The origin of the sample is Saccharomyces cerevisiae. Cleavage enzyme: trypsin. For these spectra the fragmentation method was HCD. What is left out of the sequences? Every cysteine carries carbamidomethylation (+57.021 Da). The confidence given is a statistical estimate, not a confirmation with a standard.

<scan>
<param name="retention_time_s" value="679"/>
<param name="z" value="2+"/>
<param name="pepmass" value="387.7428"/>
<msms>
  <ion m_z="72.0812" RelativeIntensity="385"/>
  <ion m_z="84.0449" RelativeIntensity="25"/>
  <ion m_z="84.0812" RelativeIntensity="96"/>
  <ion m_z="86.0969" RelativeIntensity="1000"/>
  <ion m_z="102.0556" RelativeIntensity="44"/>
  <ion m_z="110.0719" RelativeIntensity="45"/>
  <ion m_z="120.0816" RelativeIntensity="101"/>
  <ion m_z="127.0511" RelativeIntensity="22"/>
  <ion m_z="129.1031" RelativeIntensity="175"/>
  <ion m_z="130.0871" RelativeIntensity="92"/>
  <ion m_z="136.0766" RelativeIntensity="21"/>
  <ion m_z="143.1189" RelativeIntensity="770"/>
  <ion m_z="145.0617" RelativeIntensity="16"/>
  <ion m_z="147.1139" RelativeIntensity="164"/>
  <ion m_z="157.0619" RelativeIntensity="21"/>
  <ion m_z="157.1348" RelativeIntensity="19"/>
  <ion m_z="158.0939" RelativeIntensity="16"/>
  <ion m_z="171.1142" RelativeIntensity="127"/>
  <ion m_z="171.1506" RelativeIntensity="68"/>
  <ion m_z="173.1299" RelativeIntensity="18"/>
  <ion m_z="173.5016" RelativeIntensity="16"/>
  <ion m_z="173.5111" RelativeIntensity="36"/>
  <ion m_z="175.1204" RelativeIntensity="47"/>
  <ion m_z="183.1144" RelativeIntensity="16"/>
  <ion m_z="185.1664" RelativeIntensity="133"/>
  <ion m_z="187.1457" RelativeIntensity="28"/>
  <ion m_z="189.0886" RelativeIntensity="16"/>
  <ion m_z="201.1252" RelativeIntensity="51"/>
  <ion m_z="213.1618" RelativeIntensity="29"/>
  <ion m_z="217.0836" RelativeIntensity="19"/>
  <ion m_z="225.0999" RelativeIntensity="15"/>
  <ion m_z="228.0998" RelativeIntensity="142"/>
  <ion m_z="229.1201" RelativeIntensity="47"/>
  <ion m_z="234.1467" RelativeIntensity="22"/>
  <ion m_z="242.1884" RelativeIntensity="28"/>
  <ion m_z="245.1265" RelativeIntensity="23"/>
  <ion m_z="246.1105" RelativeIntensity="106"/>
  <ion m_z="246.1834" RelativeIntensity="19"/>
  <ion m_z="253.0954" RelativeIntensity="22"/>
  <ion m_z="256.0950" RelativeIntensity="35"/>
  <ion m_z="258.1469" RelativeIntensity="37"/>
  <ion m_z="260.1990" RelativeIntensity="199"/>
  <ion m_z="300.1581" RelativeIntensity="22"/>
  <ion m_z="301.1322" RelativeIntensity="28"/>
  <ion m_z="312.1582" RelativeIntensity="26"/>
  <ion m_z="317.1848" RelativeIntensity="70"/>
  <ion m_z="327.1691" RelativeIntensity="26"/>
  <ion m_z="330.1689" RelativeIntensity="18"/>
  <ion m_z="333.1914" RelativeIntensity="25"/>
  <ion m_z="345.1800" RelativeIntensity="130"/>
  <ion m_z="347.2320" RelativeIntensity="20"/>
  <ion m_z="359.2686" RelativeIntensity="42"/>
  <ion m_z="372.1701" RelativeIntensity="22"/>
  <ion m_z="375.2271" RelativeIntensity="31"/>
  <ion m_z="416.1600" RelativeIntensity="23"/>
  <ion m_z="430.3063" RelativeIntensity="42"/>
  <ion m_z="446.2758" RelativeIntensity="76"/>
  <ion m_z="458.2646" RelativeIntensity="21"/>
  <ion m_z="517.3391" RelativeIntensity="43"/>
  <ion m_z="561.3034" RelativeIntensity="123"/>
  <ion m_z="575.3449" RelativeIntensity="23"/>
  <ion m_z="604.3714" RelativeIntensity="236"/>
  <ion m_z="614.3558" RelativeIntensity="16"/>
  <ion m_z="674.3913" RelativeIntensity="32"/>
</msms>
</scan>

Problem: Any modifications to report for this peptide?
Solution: No, none to report.

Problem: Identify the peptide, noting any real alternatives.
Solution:
#1 GLSSAVLK	near certain, 99%

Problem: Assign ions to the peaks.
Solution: imm(V) 72.08, imm(K-NH3) 84.08, imm(L/I) 86.10, y1-H2O 129.10, y1-NH3 130.09, a2 143.12, y1 147.11, b2 171.11, internal LS-CO 173.13, internal LS-H2O 183.11, internal VL-CO 185.17, internal LS 201.13, internal VL 213.16, internal SSA-H2O 228.10, y2-H2O 242.19, internal SSA 246.11, b3 258.15, y2 260.20, a4 317.18, b4-H2O 327.17, b4 345.18, y3 359.27, y4 430.31, y5 517.34, y6 604.37

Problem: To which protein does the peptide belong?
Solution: Dolichol-phosphate mannosyltransferase (DPM1, P14020), residues 74 to 81.